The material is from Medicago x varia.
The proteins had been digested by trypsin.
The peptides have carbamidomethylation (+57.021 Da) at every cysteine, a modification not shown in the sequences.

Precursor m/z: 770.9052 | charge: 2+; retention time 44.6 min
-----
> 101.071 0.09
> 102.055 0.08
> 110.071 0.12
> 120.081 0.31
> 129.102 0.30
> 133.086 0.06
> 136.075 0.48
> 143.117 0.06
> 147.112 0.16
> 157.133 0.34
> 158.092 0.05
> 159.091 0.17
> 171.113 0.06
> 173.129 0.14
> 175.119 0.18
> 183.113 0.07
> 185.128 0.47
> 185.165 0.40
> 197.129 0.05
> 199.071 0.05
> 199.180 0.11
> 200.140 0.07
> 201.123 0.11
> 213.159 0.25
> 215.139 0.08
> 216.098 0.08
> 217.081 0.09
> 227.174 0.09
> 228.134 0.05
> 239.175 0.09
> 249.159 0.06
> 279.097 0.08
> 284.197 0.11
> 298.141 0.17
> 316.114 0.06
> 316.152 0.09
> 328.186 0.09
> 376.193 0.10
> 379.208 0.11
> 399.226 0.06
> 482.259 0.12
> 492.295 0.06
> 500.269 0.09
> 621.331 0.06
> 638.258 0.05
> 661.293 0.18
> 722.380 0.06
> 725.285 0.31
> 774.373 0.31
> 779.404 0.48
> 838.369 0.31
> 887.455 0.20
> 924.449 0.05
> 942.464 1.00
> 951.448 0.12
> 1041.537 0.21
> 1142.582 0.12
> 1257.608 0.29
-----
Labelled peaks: {"175.119": "y1+", "379.208": "y3+", "492.295": "y4+", "621.331": "y5+", "722.380": "y6+", "779.404": "y7+", "942.464": "y8+", "1041.537": "y9+", "1142.582": "y10+", "1257.608": "y11+", "185.128": "b2+", "284.197": "b3+", "399.226": "b4+", "500.269": "b5+", "158.092": "y1-NH3+", "924.449": "y8-H2O+", "482.259": "b5-H2O+", "157.133": "a2+", "143.117": "internal LG-CO", "171.113": "internal LG", "173.129": "internal TV-CO", "183.113": "internal TV-H2O", "185.165": "internal LV-CO", "199.071": "internal DT-H2O", "201.123": "internal TV", "213.159": "internal LV", "217.081": "internal DT", "298.141": "internal VDT-H2O", "316.152": "internal VDT", "328.186": "internal LVD", "102.055": "E immonium", "120.081": "F immonium", "136.075": "Y immonium"}
Possible peptides:
#1 ALVDTVYGTELGFR (99%)
Mods: none | Precursor error: +1.6 ppm | Share of listed intensity explained: 65% | Measured neutral mass: 1539.796 Da | Residues the ladder does not order: A1-L2, G12-F13